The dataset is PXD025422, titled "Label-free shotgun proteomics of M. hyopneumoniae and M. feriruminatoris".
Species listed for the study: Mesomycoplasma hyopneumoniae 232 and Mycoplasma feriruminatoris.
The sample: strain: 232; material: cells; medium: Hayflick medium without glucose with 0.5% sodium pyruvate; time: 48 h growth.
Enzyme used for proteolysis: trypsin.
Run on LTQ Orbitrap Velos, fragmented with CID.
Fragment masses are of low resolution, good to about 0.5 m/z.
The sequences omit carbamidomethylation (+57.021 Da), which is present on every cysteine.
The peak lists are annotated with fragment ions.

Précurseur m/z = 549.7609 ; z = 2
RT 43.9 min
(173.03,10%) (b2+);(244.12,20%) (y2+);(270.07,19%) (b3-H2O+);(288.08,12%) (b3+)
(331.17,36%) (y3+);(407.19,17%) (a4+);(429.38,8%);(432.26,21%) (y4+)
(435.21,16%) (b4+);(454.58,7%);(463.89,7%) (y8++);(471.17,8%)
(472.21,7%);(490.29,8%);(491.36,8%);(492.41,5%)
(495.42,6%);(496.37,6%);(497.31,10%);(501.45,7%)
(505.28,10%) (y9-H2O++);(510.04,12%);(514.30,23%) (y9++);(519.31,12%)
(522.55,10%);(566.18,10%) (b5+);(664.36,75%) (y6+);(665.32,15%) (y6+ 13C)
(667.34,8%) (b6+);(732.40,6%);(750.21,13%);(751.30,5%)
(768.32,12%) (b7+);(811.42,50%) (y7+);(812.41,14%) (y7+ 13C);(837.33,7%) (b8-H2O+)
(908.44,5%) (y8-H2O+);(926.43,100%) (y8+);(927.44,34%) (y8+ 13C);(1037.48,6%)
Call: ATDFMTTSPK
Posterior probability: 99%
PTMs: none
Calculated monoisotopic mass: 1097.5063 Da
Mass error: +0.9 ppm
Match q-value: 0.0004
Protein's organism: Mesomycoplasma hyopneumoniae
Observed mass: 1097.507 Da
Order taken from the database: P9-K10